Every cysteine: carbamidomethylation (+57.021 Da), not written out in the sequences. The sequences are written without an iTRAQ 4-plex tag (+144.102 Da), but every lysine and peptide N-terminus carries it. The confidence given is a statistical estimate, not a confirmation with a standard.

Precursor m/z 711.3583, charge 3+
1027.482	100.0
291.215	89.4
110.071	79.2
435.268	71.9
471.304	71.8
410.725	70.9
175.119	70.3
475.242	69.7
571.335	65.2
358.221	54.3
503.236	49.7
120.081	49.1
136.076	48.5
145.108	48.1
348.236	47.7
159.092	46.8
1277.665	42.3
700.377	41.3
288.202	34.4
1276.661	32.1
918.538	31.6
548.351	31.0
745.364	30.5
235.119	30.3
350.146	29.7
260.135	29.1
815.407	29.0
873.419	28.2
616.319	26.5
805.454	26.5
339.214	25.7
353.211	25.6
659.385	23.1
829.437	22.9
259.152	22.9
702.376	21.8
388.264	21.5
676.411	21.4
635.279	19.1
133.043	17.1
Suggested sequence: NVIPHDIGDPDDEPWLR
Reliability: 99%
Competing matches: none close
Mods: only the fixed ones
Calculated mass: 2131.0456 Da
Intensity explained: 49%
Bonds covered: 11 of 16
Observed mass: 2131.053 Da
Residues the ladder does not order: P4-H5, I7-D9, P10-D11, P14-W15
What each peak is: [(175.12, "y1"), (288.20, "y2"), (571.34, "y4"), (700.38, "y5"), (815.41, "y6"), (1027.48, "y8"), (259.15, "b1"), (358.22, "b2"), (471.30, "b3"), (353.21, "b5 2+"), (410.73, "b6 2+"), (235.12, "internal-PH"), (350.15, "internal-PHD"), (635.28, "internal-PHDIGD"), (110.07, "imm(H)"), (159.09, "imm(W)"), (145.11, "intact tag")]

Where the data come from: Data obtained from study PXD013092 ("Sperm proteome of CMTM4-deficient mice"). Source species: Mus musculus. Conditions of this sample: material: sperm; itraq mix: Cmtm4 knockout and wild type. Protein digestion was performed with trypsin. The peptides were measured on Q Exactive.